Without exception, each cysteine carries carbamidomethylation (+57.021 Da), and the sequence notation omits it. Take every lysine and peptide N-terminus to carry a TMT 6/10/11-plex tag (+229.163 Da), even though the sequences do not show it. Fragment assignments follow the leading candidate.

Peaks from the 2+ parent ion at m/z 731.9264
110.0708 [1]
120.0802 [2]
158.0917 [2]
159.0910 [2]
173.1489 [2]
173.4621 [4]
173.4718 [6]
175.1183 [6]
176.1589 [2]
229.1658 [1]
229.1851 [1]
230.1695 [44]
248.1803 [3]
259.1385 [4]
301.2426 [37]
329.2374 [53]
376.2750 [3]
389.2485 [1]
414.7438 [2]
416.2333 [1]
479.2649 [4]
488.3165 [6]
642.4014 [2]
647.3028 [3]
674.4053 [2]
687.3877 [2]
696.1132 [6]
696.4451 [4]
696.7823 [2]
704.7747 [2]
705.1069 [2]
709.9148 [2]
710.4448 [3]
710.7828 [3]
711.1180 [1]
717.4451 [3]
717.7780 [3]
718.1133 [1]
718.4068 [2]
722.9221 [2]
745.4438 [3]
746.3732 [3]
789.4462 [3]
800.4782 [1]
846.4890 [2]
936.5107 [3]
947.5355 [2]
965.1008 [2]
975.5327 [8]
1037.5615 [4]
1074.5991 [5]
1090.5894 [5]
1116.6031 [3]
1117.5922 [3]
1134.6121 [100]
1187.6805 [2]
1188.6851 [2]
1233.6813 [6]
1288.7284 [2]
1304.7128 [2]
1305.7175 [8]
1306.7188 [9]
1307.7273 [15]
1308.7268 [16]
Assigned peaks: F immonium 120.0802; y1-NH3 158.0917; y1 175.1183; tag ion 230.1695; y2-NH3 259.1385; a1 301.2426; b1 329.2374; y3 389.2485; y4 488.3165; int(PTFATE) 647.3028; b4 674.4053; a5 717.4451; y6 718.4068; parent-H2O++ 722.9221; b5 745.4438; y7 789.4462; b6 846.4890; y8 936.5107; a7 947.5355; b7 975.5327; y9 1037.5615; b8 1074.5991; y10-H2O 1116.6031; y10-NH3 1117.5922; y10 1134.6121; b9 1187.6805; b9 M+1 1188.6851; b10 1288.7284
Possible identities: {"VPTFATEVLTR": "almost certain"}
Chemical formula: C64[13C]4H112N15[15N]O19
Calculated mass: 1461.8394 Da
Error: -0.8 ppm
Intensity explained: 70%
Cleavages seen: 10 of 10
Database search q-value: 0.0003
Taxon: Chaetomium thermophilum

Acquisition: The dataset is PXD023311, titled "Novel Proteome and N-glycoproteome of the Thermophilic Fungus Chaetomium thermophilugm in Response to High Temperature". The sample under study is from Thermochaetoides thermophila. Experimental condition: strain: CGMCC 3.17990; material: mycelium; medium: CCM medium; time: 3 days growth; temperature: 30, 50 and 55 °C mixed in one TMT set; fraction: 1. The peptides result from digestion with trypsin. Which instrument and fragmentation? Q Exactive Plus and HCD.